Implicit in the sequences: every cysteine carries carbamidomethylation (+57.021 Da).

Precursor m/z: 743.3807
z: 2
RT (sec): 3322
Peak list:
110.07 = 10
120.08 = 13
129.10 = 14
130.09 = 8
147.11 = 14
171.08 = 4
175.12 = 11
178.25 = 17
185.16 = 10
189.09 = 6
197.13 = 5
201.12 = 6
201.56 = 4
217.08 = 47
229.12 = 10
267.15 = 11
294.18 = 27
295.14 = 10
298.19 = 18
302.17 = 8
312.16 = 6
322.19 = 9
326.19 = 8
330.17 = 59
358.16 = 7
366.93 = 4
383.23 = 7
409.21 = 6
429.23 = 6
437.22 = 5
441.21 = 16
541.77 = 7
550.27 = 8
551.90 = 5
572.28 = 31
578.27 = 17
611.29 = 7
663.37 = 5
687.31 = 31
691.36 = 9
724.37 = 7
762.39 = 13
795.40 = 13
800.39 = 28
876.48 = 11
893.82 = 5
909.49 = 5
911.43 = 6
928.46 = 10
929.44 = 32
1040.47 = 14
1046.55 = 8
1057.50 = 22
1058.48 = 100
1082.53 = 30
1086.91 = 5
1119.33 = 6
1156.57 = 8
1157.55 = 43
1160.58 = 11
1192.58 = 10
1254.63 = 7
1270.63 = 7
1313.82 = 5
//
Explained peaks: 572.28 y10-NH3++; 294.18 y2; 298.19 a2; 578.27 b4; 441.21 b3; 129.10 y1-H2O; 147.11 y1; 120.08 immonium F; 795.40 y7; 762.39 b6; 1160.58 y10; 110.07 immonium H; 1192.58 b10; 691.36 b5; 322.19 int(HLA); 326.19 b2; 550.27 a4; 130.09 y1-NH3; 611.29 y5; 724.37 y6; 429.23 b7-H2O++; 409.21 y3; 437.22 int(DHLA); 663.37 a5
Candidate: [Delta:H(2)C(2)]-LWDHLAIMADFK
Estimated probability: 0.85
Alternatives: another sequence or form [0.15]
Calculated monoisotopic mass: 1484.7486 Da; Matched intensity: 31%; Bonds covered: 9 of 11; Order not fixed by the main ion series: L1-W2, M8-A9

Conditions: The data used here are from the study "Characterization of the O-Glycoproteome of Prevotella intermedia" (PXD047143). Species sampled: Prevotella intermedia ATCC 25611 = DSM 20706. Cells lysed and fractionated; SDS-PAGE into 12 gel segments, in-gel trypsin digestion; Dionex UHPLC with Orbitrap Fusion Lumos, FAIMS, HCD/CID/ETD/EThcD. Sample details: strain: ATCC 25611. Protein digestion was performed with trypsin. Mass spectrometer: Orbitrap Fusion Lumos. Fragmentation method: HCD.